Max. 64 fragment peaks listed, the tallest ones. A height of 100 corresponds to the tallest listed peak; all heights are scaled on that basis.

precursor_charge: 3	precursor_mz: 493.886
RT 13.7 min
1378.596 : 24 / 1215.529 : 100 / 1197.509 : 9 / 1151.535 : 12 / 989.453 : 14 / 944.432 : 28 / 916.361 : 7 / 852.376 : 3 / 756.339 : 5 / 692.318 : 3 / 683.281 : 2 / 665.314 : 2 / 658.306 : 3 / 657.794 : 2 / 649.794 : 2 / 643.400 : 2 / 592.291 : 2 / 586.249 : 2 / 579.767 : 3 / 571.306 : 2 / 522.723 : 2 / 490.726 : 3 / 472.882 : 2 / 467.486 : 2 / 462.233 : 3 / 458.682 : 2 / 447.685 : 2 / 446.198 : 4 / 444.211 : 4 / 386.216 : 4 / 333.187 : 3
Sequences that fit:
1. TYGNKC[Carbamidomethyl]M[Oxidation]FESAR | confident
Modified residues: carbamidomethylation on C6 and oxidation on M7; Intensity explained: 67%; Backbone bonds with an ion: 8 of 11; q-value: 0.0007; Measured neutral mass: 1478.636 Da
Ion assignments:
y3 333.187
y7^2+ 458.682
y4 462.233
y8^2+ 522.723
y9^2+ 579.767
y6 756.339
y7-CH4SO 852.376
y7 916.361
y10-CH4SO 1151.535
y10-H2O 1197.509
y10 1215.529
y11 1378.596

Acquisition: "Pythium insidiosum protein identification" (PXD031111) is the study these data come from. The analysed material came from Pythium sp. PV So7. Experimental condition: strain: Pi-S; material: cell-free culture filtrate; medium: Sabouraud dextrose broth; time: 7 days; treatment: 25 °C (ambient temperature). Protein cleavage by trypsin. Source instrument: Bruker Daltonics micrOTOF series.